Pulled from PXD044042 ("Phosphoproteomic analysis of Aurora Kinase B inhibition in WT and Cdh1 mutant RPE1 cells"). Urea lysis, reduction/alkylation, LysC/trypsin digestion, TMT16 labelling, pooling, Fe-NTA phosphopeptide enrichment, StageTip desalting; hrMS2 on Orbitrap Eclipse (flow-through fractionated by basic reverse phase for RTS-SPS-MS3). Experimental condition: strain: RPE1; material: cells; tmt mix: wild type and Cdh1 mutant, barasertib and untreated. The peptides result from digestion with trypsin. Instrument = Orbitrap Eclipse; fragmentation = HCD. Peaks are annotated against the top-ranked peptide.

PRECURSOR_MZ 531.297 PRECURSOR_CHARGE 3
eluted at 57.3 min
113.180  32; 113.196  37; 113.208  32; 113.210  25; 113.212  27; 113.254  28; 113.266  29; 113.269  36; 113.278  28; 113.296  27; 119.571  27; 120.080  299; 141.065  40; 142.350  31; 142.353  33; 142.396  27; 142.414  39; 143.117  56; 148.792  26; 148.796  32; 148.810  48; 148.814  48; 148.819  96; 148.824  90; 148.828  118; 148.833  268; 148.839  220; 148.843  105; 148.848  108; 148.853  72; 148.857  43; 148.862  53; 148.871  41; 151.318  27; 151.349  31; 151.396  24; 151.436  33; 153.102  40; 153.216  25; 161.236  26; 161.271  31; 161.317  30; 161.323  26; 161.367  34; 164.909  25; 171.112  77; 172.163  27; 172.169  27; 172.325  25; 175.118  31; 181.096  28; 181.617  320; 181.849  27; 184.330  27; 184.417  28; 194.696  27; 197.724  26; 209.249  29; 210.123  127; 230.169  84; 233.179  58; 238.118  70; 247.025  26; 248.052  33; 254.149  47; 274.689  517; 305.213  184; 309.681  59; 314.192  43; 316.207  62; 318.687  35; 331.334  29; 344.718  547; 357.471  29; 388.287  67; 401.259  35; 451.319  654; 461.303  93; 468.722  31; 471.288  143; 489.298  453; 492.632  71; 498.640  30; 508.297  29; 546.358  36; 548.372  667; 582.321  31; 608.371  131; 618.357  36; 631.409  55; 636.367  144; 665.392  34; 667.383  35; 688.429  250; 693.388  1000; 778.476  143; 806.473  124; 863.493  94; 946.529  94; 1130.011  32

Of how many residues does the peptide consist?
Residue count: 9.

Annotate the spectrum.
451.319 is y1 +K[TMTpro], 548.372 is y2 +P, 274.689 is y2(2+), 489.298 is b2 +[TMTpro]-PS, 636.367 is b3 +F, 693.388 is b4 +G, 806.473 is b5 +L, 863.493 is b6 +G, 631.409 is y3-H3PO4, 316.207 is y3-H3PO4(2+), 688.429 is y4-H3PO4, 344.718 is y4-H3PO4(2+), 401.259 is y5-H3PO4(2+), 471.288 is b2-H2O, 618.357 is b3-H2O, 946.529 is b7-H3PO4, 461.303 is a2, 608.371 is a3, 665.392 is a4, 778.476 is a5, 498.640 is prec-H3PO4(3+), 143.117 is int(GL-CO), 171.112 is int(GL), 120.080 is imm(F), 305.213 is tag ion

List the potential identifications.
[TMTpro]-PSFGLGT[Phospho]PK[TMTpro]
Confidence: 99%
Next best: none close